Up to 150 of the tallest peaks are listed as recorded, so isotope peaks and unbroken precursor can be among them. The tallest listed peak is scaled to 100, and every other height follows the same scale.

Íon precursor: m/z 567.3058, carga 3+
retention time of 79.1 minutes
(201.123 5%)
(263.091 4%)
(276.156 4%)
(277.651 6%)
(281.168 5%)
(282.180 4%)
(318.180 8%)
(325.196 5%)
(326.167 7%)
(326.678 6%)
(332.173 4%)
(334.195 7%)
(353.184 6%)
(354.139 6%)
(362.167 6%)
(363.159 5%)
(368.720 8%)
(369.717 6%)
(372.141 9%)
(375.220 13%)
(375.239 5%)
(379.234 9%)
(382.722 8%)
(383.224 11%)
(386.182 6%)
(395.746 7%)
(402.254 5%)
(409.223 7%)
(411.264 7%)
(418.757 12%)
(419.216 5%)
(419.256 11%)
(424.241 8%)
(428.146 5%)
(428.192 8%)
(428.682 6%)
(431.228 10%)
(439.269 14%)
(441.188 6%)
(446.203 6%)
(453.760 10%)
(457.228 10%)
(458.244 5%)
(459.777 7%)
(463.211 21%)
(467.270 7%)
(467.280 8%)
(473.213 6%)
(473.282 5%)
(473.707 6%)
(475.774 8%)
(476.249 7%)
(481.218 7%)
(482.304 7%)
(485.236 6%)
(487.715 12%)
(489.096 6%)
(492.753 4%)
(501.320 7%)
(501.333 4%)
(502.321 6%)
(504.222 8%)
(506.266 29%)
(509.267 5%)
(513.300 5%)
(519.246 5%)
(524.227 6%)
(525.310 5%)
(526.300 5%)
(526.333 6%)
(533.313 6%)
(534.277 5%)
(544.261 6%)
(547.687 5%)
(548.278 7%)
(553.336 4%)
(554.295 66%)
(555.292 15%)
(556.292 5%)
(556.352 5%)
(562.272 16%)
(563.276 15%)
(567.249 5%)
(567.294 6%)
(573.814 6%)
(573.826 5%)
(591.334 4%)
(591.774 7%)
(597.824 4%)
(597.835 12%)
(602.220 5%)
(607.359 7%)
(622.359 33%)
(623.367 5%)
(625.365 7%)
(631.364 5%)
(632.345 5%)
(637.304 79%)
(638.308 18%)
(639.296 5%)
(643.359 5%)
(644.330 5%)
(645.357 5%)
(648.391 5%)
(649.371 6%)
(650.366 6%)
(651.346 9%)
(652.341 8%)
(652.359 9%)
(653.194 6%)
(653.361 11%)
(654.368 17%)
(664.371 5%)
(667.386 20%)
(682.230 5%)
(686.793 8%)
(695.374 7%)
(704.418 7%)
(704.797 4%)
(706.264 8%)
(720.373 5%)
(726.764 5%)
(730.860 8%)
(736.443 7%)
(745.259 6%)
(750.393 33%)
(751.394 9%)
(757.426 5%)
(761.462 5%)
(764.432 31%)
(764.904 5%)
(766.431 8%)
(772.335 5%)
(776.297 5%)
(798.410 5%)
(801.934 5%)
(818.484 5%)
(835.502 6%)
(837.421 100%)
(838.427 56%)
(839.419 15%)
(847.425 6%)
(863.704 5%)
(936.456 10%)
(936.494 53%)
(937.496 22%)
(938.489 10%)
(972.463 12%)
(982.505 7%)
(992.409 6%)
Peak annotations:
m/z 837.42: y(7)
m/z 637.30: y(5)
m/z 554.30: b(5)
m/z 838.43: y(7) 13C
m/z 936.49: y(8)
m/z 750.39: y(6)
m/z 764.43: b(7)
m/z 506.27: y(4)
m/z 937.50: y(8) 13C
m/z 638.31: y(5) 13C
m/z 439.27: b(4)
m/z 375.22: y(3)
m/z 597.84: b(11)^2
m/z 751.39: y(6) 13C
m/z 651.35: b(6)
m/z 382.72: b(7)^2
m/z 475.77: b(9)^2
m/z 736.44: a(7)
m/z 277.65: b(5)^2
m/z 573.81: y(10)^2
m/z 201.12: SL internal
m/z 419.22: y(7)^2
m/z 801.93: y(14)^2
m/z 526.30: a(5)
m/z 263.09: MM internal
m/z 276.16: y(2)
Shortlist:
#1 PNKVDPLVSLMMVEK	secure, 99%
Mods: none
Formula: C75H130N18O22S2
Precursor mass error: -5.5 ppm
Bond coverage: 11 of 14
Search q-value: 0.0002
Specificity: one end was not made by the enzyme
Residues the ladder does not order: N2-V4, E14-K15

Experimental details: The sample derives from Adineta vaga. Sample conditions: material: whole animal soluble protein extract. The proteins were cleaved with trypsin. Data were collected on timsTOF Pro.